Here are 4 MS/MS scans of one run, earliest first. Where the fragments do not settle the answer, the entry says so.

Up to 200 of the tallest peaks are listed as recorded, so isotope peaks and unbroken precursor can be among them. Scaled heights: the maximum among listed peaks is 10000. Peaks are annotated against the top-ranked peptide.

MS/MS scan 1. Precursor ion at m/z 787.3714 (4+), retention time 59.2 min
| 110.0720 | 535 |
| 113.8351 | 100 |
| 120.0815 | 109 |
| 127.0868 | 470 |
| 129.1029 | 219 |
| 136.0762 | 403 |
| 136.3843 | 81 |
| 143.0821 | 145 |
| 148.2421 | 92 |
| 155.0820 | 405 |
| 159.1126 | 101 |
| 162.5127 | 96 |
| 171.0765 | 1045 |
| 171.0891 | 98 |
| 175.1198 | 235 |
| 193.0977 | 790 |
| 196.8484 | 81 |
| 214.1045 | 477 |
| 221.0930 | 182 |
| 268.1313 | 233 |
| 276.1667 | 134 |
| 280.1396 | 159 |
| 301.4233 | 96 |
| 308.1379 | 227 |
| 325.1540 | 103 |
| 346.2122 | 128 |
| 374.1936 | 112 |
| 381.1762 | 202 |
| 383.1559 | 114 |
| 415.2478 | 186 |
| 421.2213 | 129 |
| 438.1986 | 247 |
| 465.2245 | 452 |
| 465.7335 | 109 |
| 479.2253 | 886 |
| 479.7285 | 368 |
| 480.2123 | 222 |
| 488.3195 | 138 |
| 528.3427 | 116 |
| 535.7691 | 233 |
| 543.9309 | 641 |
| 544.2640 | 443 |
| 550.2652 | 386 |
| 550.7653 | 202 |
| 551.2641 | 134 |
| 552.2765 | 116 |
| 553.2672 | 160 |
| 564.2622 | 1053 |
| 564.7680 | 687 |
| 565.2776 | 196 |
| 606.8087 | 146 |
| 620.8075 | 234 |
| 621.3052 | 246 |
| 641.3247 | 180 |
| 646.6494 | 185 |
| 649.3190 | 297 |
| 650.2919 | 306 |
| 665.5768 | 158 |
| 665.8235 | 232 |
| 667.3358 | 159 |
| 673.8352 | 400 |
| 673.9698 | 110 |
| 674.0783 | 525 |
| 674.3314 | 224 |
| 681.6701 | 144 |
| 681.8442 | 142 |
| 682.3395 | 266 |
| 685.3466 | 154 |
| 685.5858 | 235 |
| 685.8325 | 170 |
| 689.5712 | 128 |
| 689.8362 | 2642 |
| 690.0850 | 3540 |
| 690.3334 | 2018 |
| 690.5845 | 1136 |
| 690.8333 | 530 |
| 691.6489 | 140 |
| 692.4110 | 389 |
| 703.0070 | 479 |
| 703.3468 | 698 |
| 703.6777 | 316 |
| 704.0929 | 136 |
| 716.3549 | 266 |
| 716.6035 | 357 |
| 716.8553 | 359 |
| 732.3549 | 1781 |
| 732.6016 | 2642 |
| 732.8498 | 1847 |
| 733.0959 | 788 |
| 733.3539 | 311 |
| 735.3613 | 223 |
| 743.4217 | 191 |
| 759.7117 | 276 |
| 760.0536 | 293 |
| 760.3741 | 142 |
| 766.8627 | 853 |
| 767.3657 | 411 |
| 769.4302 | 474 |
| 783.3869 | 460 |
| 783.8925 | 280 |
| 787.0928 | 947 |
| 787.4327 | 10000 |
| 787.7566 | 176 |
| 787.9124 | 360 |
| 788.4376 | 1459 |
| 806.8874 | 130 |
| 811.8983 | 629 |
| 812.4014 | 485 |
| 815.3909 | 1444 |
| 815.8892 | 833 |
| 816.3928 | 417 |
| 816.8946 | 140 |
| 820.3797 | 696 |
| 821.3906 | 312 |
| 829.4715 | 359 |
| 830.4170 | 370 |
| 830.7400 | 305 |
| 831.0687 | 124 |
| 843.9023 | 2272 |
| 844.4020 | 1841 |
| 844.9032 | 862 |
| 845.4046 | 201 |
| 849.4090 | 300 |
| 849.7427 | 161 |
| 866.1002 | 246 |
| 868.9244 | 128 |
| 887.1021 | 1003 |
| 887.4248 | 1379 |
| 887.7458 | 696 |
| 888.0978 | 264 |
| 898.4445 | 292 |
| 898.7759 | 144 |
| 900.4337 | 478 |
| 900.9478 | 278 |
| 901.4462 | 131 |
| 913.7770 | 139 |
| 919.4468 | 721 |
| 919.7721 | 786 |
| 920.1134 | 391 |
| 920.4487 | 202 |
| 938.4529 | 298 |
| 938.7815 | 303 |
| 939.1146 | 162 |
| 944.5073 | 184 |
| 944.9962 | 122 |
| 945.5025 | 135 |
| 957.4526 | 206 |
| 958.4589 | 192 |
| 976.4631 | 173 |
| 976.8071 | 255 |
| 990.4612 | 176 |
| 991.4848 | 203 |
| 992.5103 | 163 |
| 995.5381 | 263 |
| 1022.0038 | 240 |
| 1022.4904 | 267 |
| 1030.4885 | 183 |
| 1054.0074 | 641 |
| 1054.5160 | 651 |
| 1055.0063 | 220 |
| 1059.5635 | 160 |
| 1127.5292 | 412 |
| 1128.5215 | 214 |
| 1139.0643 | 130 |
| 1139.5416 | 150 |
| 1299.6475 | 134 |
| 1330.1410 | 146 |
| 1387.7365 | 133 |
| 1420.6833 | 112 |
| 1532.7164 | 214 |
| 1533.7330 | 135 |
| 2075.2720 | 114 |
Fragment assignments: 110.07 imm(H); 120.08 imm(F); 136.08 imm(Y); 175.12 y1; 193.10 a2; 221.09 b2; 268.13 P[Oxidation]GP internal; 276.17 y2; 308.14 P[Oxidation]GH internal; 325.15 GPP[Oxidation]G internal; 381.18 P[Oxidation]GPP[Oxidation] internal; 383.16 P[Oxidation]GPD internal; 421.22 IP[Oxidation]GH internal; 438.20 P[Oxidation]GPP[Oxidation]G internal; 479.23 y13+++; 480.21 PP[Oxidation]GPD internal; 488.32 y4; 543.93 y15+++; 544.26 y15+++ isotope; 553.27 P[Oxidation]GPDGI internal; 689.84 y12++; 690.33 y12++ isotope; 690.83 y12++ 2nd isotope; 692.41 y6; 703.01 y20+++; 703.35 y20+++ isotope; 703.68 y20+++ 2nd isotope; 704.09 y28++++; 732.35 y29++++; 732.60 y29++++ isotope; 732.85 y29++++ 2nd isotope; 733.10 y29++++ 3rd isotope; 759.71 y22+++; 766.86 y14++; 767.37 y14++ isotope; 783.39 y15-CH4SO++; 783.89 y15-CH4SO++ isotope; 806.89 y15-NH3++; 811.90 y16-CH4SO++; 812.40 y16-CH4SO++ isotope; 815.39 y15++; 815.89 y15++ isotope; 816.39 y15++ 2nd isotope; 816.89 y15++ 3rd isotope; 829.47 y7; 843.90 y16++; 844.40 y16++ isotope; 844.90 y16++ 2nd isotope; 845.40 y16++ 3rd isotope; 849.41 y25+++; 849.74 y25+++ isotope; 887.10 y26+++; 900.43 y17++; 919.45 y27+++; 938.45 y28+++; 938.78 y28+++ isotope; 939.11 y28+++ 2nd isotope; 944.51 y8; 945.50 y8 isotope; 1022.00 y20-CH4SO++; 1030.49 y30+++; 1054.01 y20++; 1054.52 y20++ isotope; 1139.06 y22++; 1330.14 y26++; 1532.72 y14; 1533.73 y14 isotope
Candidate: GYP[Oxidation]GPP[Oxidation]GPDGIP[Oxidation]GHIGPPGP[Oxidation]SSM[Oxidation]DHGFLVTR
Confidence: 0.35
Lower-ranked matches: GYP[Oxidation]GPP[Oxidation]GPDGIP[Oxidation]GHIGPP[Oxidation]GPSSM[Oxidation]DHGFLVTR (0.30); anything else (0.35)
Localization is not certain.

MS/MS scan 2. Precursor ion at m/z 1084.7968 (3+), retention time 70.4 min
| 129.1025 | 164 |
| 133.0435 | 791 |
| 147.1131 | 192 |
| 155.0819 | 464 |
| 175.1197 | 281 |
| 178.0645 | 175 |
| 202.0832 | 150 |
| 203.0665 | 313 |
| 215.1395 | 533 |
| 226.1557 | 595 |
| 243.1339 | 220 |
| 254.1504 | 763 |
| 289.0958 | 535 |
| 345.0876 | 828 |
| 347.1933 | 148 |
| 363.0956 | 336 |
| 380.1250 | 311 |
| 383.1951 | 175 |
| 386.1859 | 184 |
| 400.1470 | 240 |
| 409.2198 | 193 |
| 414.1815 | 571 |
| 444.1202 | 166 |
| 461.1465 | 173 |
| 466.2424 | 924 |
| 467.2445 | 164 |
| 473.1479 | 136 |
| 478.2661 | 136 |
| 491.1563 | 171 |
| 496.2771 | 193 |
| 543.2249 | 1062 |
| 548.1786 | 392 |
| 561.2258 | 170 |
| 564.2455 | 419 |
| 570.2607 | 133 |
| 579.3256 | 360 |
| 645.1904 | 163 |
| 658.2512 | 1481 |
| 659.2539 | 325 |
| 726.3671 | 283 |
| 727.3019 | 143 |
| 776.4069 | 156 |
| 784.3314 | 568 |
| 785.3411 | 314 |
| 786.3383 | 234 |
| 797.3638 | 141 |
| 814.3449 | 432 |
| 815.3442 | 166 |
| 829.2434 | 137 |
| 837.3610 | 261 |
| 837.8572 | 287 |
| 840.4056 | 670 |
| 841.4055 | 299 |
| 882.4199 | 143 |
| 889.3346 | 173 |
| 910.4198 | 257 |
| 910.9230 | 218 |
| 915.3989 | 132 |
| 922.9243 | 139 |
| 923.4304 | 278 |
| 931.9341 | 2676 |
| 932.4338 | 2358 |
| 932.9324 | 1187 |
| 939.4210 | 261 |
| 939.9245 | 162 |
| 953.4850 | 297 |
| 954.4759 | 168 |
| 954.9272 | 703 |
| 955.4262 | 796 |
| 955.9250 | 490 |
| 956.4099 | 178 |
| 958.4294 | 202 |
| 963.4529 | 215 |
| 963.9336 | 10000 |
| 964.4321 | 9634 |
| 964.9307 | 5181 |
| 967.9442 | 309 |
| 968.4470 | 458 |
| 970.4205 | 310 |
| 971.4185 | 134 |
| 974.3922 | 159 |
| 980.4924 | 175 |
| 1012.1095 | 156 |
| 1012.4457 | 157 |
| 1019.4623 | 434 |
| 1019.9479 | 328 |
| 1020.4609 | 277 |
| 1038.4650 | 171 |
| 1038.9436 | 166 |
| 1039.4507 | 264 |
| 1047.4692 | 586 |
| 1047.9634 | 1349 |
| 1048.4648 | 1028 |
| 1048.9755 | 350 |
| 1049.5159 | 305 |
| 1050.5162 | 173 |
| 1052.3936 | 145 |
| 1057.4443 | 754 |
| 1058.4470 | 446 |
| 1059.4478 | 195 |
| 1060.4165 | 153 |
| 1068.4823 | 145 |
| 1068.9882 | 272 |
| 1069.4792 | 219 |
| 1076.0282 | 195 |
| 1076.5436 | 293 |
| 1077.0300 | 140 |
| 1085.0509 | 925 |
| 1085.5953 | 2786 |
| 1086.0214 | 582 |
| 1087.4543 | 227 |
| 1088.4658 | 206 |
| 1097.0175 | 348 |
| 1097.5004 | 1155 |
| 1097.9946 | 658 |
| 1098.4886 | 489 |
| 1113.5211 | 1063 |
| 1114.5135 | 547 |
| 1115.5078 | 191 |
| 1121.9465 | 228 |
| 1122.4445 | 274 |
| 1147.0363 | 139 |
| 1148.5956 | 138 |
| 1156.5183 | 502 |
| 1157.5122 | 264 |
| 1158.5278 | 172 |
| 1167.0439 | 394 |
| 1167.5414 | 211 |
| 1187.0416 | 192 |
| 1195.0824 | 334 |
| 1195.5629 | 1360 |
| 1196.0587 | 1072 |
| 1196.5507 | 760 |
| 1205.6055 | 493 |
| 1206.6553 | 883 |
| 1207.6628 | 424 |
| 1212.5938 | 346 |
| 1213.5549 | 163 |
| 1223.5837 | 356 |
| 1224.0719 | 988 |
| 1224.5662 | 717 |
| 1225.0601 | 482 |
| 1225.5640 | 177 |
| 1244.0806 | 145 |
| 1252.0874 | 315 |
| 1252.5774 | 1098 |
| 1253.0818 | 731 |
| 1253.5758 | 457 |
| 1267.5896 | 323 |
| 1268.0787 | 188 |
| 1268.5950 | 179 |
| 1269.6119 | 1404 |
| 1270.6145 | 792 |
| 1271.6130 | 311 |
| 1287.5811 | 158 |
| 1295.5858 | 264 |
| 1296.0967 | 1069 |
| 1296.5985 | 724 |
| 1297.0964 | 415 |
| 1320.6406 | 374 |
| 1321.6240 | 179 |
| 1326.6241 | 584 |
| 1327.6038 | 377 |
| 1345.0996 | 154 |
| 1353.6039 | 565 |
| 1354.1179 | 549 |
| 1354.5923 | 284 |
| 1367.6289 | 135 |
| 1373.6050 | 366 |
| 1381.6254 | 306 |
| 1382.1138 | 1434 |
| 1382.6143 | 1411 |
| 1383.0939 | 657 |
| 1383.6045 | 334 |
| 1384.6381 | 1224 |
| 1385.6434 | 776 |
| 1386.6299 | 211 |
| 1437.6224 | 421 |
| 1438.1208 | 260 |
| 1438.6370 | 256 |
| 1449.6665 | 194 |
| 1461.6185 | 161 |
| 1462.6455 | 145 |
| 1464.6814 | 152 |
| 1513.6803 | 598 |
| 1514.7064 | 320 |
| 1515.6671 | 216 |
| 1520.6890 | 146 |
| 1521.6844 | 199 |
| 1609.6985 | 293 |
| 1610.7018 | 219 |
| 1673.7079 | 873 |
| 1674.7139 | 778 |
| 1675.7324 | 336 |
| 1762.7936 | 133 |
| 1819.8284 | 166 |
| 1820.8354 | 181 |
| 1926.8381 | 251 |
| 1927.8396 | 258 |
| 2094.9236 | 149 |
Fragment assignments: 129.10 y1-H2O; 133.04 imm(C(cam)); 147.11 y1; 203.07 b2; 345.09 b3-H2O; 347.19 y3; 363.10 b3; 473.15 b4-H2O; 491.16 b4; 548.18 b5; 564.25 y5; 645.19 b6-H2O; 727.30 y6; 784.33 y7; 785.34 y7 isotope; 786.34 y7 2nd isotope; 910.42 y16++; 910.92 y16++ isotope; 958.43 y17-H2O++; 970.42 y8; 971.42 y8 isotope; 1038.47 y18-H2O++; 1038.94 y18-NH3++; 1039.45 y9-H2O; 1047.47 y18++; 1047.96 y18++ isotope; 1048.46 y18++ 2nd isotope; 1048.98 y18++ 3rd isotope; 1057.44 y9; 1058.45 y9 isotope; 1059.45 y9 2nd isotope; 1060.42 b11; 1097.02 y19++; 1156.52 y10; 1157.51 y10 isotope; 1195.08 y21++; 1223.58 y22++; 1252.09 y23++; 1252.58 y11-NH3; 1253.58 y11-NH3 isotope; 1269.61 y11; 1270.61 y11 isotope; 1271.61 y11 2nd isotope; 1295.59 y24++; 1326.62 y12; 1345.10 b25++; 1373.61 b26++; 1381.63 y26++; 1520.69 y13; 1521.68 y13 isotope; 1819.83 y16; 1820.84 y16 isotope
Candidate: DSC[Carbamidomethyl]QGDSGGPVVC[Carbamidomethyl]NGELH[Carbamidomethyl]GIVSWGYGC[Carbamidomethyl]AEK
Confidence: 0.55
Lower-ranked matches: DSC[Carbamidomethyl]QGDSGGPVVC[Carbamidomethyl]NGE[Carbamidomethyl]LHGIVSWGYGC[Carbamidomethyl]AEK (0.20); anything else (0.25)
Localization is not certain.

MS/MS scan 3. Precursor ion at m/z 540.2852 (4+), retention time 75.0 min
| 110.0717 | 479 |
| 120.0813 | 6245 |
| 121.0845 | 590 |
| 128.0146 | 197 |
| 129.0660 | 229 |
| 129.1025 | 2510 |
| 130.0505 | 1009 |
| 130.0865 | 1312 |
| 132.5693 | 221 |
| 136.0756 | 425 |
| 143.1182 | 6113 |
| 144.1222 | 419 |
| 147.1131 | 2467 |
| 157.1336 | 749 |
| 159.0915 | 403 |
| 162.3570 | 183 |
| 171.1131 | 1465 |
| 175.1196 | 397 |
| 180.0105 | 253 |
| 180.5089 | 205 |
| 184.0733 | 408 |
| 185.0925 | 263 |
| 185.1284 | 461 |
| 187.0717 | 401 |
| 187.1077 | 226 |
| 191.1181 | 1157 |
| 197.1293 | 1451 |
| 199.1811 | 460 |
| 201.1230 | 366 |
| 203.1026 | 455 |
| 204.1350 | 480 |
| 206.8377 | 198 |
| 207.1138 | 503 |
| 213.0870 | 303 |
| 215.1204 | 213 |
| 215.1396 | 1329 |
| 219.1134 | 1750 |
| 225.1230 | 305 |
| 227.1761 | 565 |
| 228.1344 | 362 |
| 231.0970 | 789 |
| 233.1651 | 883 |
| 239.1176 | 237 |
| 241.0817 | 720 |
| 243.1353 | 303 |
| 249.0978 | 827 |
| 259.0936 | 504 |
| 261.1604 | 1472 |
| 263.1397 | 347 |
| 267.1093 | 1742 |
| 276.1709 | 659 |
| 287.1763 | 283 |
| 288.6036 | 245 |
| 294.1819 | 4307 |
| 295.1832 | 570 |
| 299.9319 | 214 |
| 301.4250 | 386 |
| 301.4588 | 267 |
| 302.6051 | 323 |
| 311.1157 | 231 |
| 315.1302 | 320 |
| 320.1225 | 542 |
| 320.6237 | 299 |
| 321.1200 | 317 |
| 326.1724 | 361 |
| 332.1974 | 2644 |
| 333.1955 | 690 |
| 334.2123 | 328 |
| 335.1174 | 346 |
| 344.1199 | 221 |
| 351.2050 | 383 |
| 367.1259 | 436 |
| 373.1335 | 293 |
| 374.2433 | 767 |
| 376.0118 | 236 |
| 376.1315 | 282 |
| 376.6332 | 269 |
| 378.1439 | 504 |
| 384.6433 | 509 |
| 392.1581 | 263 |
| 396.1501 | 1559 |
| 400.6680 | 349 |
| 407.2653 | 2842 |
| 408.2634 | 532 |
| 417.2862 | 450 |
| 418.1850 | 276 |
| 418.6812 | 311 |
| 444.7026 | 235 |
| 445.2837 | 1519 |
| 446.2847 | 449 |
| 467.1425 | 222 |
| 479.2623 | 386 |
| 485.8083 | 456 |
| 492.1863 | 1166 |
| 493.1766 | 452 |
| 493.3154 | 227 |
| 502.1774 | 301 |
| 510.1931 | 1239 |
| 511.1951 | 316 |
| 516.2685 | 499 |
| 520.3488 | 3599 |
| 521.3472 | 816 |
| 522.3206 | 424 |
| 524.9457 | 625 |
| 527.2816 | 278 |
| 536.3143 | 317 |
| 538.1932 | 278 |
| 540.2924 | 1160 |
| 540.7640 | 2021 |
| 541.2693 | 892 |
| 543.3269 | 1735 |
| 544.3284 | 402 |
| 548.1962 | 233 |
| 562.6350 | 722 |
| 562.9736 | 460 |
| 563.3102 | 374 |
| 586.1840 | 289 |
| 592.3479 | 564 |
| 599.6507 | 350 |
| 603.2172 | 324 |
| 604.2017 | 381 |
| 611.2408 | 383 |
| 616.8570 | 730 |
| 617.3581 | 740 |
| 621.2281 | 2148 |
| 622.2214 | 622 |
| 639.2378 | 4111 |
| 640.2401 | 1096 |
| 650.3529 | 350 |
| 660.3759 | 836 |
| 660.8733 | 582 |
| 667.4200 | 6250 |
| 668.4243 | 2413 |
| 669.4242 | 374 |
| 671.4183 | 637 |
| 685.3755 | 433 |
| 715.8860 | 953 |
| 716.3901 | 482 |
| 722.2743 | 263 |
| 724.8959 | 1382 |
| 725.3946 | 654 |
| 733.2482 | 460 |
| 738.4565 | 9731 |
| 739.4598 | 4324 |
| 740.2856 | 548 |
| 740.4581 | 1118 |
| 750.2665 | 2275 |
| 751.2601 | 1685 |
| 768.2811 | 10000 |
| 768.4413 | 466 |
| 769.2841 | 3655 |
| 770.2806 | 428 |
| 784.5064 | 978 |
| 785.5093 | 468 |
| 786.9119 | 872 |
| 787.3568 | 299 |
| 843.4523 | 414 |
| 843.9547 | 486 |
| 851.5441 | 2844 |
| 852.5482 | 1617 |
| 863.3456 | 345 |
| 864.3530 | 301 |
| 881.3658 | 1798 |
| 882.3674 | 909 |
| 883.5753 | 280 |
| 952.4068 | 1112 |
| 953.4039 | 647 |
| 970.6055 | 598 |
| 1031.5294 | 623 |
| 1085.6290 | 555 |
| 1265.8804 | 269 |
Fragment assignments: 110.07 imm(H); 120.08 imm(F); 121.08 imm(F) isotope; 129.10 y1-H2O; 130.09 y1-NH3; 147.11 y1; 204.14 y3++; 215.14 a2; 225.12 b2-H2O; 243.14 b2; 276.17 y2-H2O; 294.18 y2; 295.18 y2 isotope; 326.17 b3-H2O; 407.27 y3; 516.27 y8++; 524.95 y13+++; 562.64 y14+++; 562.97 y14+++ isotope; 563.31 y14+++ 2nd isotope; 650.35 y5; 685.38 y11-NH3++; 786.91 y13++; 843.45 y14++; 843.95 y14++ isotope; 1031.53 y8
Candidate: ELTELGEQVKPHFE[Carbamidomethyl]GIFK
Confidence: 0.30
Lower-ranked matches: ELTELGEQVKPH[Carbamidomethyl]FEGIFK (0.05); anything else (0.65)
Localization is not certain.

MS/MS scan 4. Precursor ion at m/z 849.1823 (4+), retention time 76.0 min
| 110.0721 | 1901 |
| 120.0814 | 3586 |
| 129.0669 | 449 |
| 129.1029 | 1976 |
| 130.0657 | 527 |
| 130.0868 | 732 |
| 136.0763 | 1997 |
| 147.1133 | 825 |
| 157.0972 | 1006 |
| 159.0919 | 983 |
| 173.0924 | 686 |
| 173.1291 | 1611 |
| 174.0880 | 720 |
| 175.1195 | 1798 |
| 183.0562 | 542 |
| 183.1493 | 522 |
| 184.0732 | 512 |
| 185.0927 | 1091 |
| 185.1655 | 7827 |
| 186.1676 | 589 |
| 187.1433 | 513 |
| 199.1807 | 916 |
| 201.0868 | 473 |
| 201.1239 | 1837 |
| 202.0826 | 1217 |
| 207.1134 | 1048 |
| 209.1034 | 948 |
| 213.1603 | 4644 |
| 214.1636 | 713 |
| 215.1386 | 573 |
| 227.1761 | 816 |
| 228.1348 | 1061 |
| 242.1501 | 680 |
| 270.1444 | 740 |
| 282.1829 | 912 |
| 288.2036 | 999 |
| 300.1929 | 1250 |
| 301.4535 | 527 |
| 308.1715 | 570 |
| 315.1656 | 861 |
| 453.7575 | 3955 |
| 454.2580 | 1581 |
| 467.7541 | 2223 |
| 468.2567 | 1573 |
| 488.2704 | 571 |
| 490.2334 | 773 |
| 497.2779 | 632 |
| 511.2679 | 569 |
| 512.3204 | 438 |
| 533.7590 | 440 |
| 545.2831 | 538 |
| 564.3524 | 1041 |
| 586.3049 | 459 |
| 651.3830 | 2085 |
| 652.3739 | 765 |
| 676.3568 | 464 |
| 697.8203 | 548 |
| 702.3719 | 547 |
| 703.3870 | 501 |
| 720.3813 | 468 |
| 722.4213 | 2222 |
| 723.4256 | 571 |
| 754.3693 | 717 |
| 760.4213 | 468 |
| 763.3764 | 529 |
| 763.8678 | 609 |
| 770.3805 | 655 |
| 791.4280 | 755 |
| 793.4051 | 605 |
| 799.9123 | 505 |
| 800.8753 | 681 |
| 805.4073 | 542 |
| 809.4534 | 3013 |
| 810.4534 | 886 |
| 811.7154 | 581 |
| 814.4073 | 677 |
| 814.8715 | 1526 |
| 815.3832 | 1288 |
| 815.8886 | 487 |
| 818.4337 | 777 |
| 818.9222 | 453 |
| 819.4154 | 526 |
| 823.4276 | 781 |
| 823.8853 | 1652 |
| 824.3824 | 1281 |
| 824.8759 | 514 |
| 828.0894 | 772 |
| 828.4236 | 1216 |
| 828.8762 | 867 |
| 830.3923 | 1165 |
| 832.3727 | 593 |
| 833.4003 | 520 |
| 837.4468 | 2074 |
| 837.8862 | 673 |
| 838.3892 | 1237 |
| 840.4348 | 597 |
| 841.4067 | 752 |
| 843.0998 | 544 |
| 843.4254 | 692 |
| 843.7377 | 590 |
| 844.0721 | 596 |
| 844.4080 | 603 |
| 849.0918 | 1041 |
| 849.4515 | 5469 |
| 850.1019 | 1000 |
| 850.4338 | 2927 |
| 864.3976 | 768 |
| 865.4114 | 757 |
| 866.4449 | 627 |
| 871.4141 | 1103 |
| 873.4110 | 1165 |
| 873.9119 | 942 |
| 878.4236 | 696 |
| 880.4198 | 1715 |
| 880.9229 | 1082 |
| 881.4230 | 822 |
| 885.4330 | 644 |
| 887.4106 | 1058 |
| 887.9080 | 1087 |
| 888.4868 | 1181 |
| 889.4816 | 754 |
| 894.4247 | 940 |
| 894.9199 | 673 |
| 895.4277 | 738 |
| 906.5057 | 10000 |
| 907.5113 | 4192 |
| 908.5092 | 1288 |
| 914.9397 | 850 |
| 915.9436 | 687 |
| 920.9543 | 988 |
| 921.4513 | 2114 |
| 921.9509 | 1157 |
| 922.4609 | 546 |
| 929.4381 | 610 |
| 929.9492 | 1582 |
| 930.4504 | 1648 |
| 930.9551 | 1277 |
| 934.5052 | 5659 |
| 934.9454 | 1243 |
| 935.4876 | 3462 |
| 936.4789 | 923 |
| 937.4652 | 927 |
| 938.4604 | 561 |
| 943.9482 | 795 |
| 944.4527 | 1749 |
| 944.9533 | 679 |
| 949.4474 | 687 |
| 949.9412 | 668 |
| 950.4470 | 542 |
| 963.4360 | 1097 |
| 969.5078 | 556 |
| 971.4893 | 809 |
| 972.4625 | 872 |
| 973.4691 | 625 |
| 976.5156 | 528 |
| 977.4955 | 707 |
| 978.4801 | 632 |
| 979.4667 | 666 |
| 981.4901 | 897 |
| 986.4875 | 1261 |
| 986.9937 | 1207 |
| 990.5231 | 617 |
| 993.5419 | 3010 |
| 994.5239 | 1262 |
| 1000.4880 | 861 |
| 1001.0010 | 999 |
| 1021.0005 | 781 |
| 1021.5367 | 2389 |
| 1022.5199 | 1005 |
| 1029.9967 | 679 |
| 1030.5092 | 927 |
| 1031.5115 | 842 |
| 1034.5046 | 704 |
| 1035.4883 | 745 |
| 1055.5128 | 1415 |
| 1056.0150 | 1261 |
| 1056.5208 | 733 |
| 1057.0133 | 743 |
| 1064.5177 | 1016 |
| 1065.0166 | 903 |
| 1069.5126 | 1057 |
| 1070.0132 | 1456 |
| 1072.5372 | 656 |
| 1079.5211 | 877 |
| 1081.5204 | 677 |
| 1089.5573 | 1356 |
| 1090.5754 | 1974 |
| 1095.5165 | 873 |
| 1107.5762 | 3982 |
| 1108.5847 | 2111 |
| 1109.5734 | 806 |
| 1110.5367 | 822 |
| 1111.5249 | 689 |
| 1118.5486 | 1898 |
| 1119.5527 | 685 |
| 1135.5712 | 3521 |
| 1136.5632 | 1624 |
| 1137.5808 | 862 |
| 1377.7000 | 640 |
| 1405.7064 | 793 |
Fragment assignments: -
Candidate: unidentified

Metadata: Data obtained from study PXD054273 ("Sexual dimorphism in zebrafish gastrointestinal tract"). The sample is from Danio rerio. Experimental condition: material: gastrointestinal tract. Proteins were cut into peptides with trypsin. The instrument was Q Exactive HF, and the fragmentation method was HCD.